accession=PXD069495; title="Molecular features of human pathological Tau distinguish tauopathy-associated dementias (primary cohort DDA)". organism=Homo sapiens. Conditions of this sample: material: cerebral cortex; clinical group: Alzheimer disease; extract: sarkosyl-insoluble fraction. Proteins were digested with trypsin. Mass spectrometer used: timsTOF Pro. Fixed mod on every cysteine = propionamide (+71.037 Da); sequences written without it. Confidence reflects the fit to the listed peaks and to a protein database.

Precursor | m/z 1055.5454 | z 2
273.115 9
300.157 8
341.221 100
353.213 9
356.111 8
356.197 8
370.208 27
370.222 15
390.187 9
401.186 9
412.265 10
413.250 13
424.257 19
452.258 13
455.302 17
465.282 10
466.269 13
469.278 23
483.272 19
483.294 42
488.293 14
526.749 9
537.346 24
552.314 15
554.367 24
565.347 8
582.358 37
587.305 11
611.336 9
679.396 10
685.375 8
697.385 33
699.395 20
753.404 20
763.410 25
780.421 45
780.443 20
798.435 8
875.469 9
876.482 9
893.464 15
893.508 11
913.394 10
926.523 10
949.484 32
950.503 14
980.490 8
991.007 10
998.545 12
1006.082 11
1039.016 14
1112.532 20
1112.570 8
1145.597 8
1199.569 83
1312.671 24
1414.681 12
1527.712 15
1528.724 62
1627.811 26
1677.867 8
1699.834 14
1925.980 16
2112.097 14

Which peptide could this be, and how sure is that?
* IALNAVDTISYGEFQFPPK, probability 0.99

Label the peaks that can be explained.
341.22 (y3), 1199.57 (y10), 1528.72 (y13), 780.42 (b8-H2O), 483.29 (b5), 582.36 (b6), 697.39 (b7), 949.48 (y8), 370.21 (internal-ALNA), 1627.81 (y14), 763.41 (y6), 554.37 (a6), 1312.67 (y11), 1112.53 (y9), 1925.98 (y17), 488.29 (y4), 466.27 (b5-NH3), 998.55 (b10), 893.51 (b9-H2O), 465.28 (b5-H2O), 798.44 (b8)